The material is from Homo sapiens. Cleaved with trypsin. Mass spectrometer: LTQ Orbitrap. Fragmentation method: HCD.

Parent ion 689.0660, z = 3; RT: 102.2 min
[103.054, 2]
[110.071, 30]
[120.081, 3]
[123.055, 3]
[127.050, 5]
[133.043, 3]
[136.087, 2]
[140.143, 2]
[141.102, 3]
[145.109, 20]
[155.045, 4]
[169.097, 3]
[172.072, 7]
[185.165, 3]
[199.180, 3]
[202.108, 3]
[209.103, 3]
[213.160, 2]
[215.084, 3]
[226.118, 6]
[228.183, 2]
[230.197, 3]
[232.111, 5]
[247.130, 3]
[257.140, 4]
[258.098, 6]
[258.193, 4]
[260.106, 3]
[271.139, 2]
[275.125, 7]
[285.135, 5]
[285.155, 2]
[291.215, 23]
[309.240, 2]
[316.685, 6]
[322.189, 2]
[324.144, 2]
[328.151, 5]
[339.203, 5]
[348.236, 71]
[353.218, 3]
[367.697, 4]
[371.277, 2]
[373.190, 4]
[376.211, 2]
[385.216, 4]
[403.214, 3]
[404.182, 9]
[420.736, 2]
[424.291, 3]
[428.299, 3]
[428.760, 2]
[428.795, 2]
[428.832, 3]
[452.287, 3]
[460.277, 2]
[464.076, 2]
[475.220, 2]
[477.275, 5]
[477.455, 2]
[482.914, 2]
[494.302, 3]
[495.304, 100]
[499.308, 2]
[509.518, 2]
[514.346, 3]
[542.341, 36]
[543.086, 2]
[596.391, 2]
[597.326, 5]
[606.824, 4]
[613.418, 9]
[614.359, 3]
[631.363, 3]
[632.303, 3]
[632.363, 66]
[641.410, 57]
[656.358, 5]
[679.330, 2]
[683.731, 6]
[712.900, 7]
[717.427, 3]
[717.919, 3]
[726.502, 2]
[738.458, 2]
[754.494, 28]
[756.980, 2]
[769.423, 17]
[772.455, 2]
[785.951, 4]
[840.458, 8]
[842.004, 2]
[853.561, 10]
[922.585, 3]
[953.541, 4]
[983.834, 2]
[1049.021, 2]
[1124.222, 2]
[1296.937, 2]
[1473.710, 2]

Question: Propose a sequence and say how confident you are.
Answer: [iTRAQ4plex]-LLGNVLVC[Carbamidomethyl]VLAHHFGK[iTRAQ4plex]
Reliability: secure, 99%

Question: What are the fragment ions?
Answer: y1 (291.215) | y2 (348.236) | y3 (495.304) | y4 (632.363) | y4^2 (316.685) | y5 (769.423) | y5^2 (385.216) | y6 (840.458) | y6^2 (420.736) | y7 (953.541) | y7^2 (477.275) | y9^2 (606.824) | y10^2 (656.358) | y11^2 (712.900) | b1 (258.193) | b2 (371.277) | b3 (428.299) | b4 (542.341) | b5 (641.410) | b6 (754.494) | b7 (853.561) | b12^2 (717.427) | b13^2 (785.951) | a1 (230.197) | a4 (514.346) | a5 (613.418) | a6 (726.502) | int GN (172.072) | int VL-28 (185.165) | int AH (209.103) | int VL (213.160) | int VC[Carbamidomethyl]-28 (232.111) | int HH-28 (247.130) | int HF-28 (257.140) | int VC[Carbamidomethyl] (260.106) | int GNV (271.139) | int HH (275.125) | int HF (285.135) | int LGN (285.155) | int LAH (322.189) | int LVC[Carbamidomethyl] (373.190) | imm(H) (110.071) | imm(F) (120.081) | imm(C(cam)) (133.043) | cleaved tag (145.109)

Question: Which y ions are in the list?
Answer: y1, y2, y3, y4, y5, y6, y7, y9, y10 and y11.